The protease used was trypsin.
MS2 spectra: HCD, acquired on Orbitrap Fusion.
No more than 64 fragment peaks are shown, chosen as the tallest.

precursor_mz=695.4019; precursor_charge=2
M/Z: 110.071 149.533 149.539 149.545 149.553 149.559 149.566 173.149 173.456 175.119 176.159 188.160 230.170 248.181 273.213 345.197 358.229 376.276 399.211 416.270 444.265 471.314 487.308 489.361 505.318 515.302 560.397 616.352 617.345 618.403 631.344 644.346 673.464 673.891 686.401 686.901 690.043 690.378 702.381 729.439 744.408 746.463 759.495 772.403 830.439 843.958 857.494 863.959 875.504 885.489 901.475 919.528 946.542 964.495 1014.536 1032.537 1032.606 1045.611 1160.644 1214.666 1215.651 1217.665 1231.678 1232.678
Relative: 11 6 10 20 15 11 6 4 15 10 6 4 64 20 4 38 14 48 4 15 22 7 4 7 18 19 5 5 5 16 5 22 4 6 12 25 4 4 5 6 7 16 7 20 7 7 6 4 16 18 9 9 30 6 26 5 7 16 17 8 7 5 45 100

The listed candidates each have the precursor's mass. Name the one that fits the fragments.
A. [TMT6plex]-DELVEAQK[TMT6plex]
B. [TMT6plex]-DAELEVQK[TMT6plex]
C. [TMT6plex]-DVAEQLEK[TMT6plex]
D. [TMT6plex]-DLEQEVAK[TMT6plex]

Option C. Compare the matched b and y ions: 5 for A, 4 for B, 14 for C and 4 for D.

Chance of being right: 99%
Fragment ions:
376.28: y1
505.32: y2
618.40: y3
746.46: y4
875.50: y5
946.54: y6
1045.61: y7
345.20: b1
444.27: b2
515.30: b3
644.35: b4
772.40: b5
885.49: b6
1014.54: b7
729.44: y4-NH3
857.49: y5-H2O
416.27: a2
487.31: a3
616.35: a4
744.41: a5
686.40: p-H2O++
230.17: intact tag
Probably co-isolated: [TMT6plex]-QLC[Carbamidomethyl]AQALK[TMT6plex], charge 2, m/z 695.42; its peaks: b2 471.31, y2 489.36, y3 560.40, b3 631.34, b4 702.38, y5 759.50, b5 830.44, b6 901.48, y6 919.53, y7 1032.61